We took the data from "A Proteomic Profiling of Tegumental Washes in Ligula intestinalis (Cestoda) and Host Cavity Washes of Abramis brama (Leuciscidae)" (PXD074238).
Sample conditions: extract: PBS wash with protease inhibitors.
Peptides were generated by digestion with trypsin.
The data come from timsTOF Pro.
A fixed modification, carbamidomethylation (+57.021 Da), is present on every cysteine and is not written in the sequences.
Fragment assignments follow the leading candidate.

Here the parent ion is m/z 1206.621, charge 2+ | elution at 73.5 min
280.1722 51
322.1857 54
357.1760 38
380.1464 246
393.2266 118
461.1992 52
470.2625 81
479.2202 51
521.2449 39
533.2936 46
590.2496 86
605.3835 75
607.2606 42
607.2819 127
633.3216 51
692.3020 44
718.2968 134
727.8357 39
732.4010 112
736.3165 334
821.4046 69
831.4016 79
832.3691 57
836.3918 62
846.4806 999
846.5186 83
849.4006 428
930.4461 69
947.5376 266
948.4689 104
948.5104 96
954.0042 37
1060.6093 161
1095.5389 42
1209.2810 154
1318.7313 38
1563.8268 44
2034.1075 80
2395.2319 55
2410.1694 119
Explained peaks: 322.1857 y2, 393.2266 y3, 605.3835 y5, 846.4806 y8, 947.5376 y9, 1060.6093 y10, 380.1464 b3, 479.2202 b4, 607.2819 b5, 736.3165 b6, 849.4006 b7, 948.4689 b8, 1095.5389 b9, 954.0042 b17++, 732.4010 y7-NH3, 461.1992 b4-H2O, 590.2496 b5-NH3, 718.2968 b6-H2O, 831.4016 b7-H2O, 832.3691 b7-NH3, 930.4461 b8-H2O, 821.4046 a7, 357.1760 VQE internal, 470.2625 VQEI internal
Proposed peptide: SEYVQEIVFEKLTPGSVIAFR
Probability correct: 90%
Order not shown by the fragments: S1-Y3, E10-K11, P14-S16, F20-R21